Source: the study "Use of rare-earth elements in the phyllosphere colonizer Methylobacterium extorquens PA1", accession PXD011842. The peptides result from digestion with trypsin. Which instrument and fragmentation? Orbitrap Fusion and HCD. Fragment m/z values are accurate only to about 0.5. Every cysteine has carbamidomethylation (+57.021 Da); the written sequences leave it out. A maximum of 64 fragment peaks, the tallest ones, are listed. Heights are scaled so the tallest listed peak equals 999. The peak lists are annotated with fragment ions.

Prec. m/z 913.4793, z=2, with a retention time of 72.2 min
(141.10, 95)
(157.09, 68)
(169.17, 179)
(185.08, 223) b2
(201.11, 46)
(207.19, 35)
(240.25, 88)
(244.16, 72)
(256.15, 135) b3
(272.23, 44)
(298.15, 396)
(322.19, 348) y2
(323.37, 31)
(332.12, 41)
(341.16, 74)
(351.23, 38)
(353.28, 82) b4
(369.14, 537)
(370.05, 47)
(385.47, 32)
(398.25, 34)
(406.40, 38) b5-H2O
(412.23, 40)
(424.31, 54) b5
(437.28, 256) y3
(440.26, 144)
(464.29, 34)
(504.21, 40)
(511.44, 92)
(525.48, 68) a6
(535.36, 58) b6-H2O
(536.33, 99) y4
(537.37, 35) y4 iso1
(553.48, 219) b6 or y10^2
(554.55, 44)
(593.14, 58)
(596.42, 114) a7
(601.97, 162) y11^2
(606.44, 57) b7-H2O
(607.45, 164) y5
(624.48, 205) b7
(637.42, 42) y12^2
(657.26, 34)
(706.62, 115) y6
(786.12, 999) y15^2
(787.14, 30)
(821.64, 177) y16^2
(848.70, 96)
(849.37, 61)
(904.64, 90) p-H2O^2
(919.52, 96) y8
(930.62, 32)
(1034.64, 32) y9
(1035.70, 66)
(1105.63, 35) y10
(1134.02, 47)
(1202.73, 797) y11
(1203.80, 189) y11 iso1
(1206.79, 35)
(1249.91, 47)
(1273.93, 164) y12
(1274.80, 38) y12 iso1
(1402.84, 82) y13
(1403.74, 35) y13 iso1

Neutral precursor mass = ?
That works out to 1824.944 Da: (m/z − 1.00728) × 2.

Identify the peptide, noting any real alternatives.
{"ALAPAEAPADNVVAVDFR": 0.99}

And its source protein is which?
Sulfite reductase [NADPH] flavoprotein alpha-component (cysJ, A0A2N9ASB8), residues 211 to 228; number of other genes with the same peptide: 1.